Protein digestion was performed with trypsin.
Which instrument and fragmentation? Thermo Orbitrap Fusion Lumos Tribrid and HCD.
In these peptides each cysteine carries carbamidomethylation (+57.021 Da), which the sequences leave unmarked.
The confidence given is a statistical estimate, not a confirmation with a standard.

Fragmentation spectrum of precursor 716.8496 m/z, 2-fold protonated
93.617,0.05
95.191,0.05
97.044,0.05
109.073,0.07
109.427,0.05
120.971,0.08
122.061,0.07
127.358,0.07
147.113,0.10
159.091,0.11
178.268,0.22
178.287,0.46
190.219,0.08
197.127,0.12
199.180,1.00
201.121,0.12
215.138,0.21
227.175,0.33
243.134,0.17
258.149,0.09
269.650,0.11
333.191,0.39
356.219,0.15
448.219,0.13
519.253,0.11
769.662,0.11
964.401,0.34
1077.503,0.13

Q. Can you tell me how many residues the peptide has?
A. It has 12 residues.

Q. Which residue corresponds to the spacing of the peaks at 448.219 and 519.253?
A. A gap of 71.034 fits alanine (A), residue mass 71.037.

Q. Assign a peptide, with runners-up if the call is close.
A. LIELSDENADWK (prob. 0.99)

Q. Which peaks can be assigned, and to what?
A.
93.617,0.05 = ?
95.191,0.05 = ?
97.044,0.05 = ?
109.073,0.07 = ?
109.427,0.05 = ?
120.971,0.08 = ?
122.061,0.07 = ?
127.358,0.07 = ?
147.113,0.10 = y1
159.091,0.11 = imm(W)
178.268,0.22 = ?
178.287,0.46 = ?
190.219,0.08 = ?
197.127,0.12 = ?
199.180,1.00 = a2
201.121,0.12 = LS internal
215.138,0.21 = IE-CO internal
227.175,0.33 = b2
243.134,0.17 = IE internal
258.149,0.09 = ?
269.650,0.11 = ?
333.191,0.39 = y2
356.219,0.15 = b3
448.219,0.13 = y3
519.253,0.11 = y4
769.662,0.11 = ?
964.401,0.34 = y8
1077.503,0.13 = ?

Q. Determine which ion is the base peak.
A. At m/z 199.180: a2, corresponding to the first 2 residues (LI), charge 1+, minus CO.